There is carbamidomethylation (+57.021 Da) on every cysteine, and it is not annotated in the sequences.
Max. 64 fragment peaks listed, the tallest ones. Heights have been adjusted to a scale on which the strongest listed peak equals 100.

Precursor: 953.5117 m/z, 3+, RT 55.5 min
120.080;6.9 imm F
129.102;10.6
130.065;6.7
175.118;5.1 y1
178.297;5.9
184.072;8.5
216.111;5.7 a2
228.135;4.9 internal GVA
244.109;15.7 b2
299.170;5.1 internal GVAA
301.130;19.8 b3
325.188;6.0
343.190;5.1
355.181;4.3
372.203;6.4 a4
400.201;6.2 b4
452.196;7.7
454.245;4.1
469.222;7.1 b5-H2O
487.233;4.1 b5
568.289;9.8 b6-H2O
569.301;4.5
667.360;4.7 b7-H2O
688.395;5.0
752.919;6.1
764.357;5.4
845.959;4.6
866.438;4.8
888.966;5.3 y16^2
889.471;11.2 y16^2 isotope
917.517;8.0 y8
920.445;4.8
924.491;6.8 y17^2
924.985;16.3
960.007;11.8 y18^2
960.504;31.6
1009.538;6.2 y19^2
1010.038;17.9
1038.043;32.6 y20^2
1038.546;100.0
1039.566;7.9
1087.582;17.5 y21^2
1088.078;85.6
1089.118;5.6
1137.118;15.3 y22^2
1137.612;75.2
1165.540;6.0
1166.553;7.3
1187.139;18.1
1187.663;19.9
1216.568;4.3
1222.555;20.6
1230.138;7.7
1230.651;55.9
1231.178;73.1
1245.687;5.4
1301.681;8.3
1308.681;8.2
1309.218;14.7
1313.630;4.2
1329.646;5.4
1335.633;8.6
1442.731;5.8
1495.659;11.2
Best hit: GWGVSVVVGVAASGEEISTRPFQLVTGR
ID confidence: probable, 90%
Chemical formula: C127H204N36O39 | Theoretical neutral mass: 2857.5086 Da | Mass error: +1.6 ppm | Intensity explained: 23% | Species: Mus musculus | Order taken from the database: G1-W2, S13-R20, P21-G27

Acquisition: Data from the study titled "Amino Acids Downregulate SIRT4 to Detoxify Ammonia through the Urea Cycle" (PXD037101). Species sampled: Mus musculus. Recorded for this sample: material: liver; extract: carbamyl-lysine peptide immunoenrichment. The protein sample was treated with trypsin for digestion. The spectra come from Orbitrap Fusion Lumos, and fragmentation was by HCD.